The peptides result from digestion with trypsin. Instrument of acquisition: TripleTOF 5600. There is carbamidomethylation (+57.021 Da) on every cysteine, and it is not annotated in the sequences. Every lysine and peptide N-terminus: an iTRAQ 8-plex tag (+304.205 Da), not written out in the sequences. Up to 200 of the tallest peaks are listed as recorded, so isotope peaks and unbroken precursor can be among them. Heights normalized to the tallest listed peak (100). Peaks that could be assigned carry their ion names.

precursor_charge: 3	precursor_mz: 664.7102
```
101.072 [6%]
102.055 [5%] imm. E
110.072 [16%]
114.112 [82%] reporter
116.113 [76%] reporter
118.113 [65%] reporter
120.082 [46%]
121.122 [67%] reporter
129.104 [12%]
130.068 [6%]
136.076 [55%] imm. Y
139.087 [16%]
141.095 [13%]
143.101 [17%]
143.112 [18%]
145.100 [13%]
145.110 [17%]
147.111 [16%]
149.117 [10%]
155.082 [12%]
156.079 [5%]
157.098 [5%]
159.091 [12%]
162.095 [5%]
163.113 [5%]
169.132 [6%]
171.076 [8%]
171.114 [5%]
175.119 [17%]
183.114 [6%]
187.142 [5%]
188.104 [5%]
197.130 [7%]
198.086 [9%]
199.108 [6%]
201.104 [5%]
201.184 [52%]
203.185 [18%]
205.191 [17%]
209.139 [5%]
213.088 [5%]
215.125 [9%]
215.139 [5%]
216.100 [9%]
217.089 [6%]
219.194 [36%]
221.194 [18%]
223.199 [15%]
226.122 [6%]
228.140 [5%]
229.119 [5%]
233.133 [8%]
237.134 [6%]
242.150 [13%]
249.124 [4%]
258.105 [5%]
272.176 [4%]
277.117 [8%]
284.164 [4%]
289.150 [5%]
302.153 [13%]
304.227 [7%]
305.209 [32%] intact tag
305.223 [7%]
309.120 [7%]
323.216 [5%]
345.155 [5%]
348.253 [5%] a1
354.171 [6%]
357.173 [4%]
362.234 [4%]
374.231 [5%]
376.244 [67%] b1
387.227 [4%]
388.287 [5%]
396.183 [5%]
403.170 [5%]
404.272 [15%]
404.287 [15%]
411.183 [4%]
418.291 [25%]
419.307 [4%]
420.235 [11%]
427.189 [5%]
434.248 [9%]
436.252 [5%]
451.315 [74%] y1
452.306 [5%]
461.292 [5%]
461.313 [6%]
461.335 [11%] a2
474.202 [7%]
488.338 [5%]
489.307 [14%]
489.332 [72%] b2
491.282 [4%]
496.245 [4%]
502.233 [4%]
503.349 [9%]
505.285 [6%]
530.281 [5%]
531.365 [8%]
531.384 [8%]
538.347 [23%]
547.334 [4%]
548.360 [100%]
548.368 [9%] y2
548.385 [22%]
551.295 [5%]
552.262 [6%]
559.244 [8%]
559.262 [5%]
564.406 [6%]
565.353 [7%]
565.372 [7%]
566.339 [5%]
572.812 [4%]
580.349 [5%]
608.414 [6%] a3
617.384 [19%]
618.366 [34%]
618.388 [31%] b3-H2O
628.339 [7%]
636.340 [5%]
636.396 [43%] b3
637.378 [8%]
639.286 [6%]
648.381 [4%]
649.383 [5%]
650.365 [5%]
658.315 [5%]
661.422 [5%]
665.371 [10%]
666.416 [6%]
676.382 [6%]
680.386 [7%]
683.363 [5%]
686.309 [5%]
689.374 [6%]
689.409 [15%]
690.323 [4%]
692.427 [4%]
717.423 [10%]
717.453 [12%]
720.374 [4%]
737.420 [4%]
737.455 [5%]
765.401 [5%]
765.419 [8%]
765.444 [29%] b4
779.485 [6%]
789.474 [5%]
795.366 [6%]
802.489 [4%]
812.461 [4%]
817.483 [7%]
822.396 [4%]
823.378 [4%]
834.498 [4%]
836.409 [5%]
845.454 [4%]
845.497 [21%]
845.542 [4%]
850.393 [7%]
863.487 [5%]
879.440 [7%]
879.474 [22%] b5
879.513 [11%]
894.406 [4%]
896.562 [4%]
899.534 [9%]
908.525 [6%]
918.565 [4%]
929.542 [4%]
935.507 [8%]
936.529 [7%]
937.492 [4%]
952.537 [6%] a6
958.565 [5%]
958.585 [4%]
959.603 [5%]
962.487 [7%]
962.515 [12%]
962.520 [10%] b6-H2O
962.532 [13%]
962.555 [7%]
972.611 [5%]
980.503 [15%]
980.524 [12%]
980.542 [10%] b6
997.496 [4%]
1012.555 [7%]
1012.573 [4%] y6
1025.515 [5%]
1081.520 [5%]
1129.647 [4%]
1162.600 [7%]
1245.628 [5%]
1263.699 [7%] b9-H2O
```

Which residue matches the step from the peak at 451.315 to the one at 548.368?
It works out to 97.053, which fits proline (P) (residue mass 97.053).

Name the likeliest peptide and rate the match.
* AIFENTLSTYPK (0.99)

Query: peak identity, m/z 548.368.
Ion y2 is the peak at m/z 548.368: the last 2 residues (PK), charge 1+.

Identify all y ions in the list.
y1, y2 and y6.

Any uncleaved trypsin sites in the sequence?
None.

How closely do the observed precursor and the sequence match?
Referenced to the computed m/z of 664.7136, the error is -5.1 ppm.